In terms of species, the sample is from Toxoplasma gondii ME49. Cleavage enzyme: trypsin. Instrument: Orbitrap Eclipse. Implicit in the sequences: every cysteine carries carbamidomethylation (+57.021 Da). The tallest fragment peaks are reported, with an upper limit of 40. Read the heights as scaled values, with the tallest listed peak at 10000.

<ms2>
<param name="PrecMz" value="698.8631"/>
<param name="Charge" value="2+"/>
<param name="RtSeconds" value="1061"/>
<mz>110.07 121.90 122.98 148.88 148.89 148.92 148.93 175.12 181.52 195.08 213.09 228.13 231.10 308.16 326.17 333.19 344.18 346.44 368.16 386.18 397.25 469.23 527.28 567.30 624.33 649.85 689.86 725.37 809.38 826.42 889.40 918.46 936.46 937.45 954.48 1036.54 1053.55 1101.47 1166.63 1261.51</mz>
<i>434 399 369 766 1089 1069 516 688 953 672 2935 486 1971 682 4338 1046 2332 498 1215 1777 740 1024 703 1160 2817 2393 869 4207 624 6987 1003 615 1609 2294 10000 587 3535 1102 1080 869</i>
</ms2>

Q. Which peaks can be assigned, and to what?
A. immonium H (110.07), y(1) (175.12), b(2)-H2O (213.09), int VQ (228.13), b(2) (231.10), b(3)-H2O (326.17), y(3) (333.19), b(3) (344.18), y(9)-NH3 2+ (469.23), y(10) 2+ (527.28), y(5) (567.30), y(6) (624.33), parent-H2O 2+ (689.86), y(7) (725.37), y(8) (826.42), y(9)-H2O (936.46), y(9)-NH3 (937.45), y(9) (954.48), y(10) (1053.55), y(11) (1166.63)

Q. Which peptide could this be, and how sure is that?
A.
  ETLVQTTGPHGTR (near certain, 99%)

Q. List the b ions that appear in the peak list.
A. b2 and b3.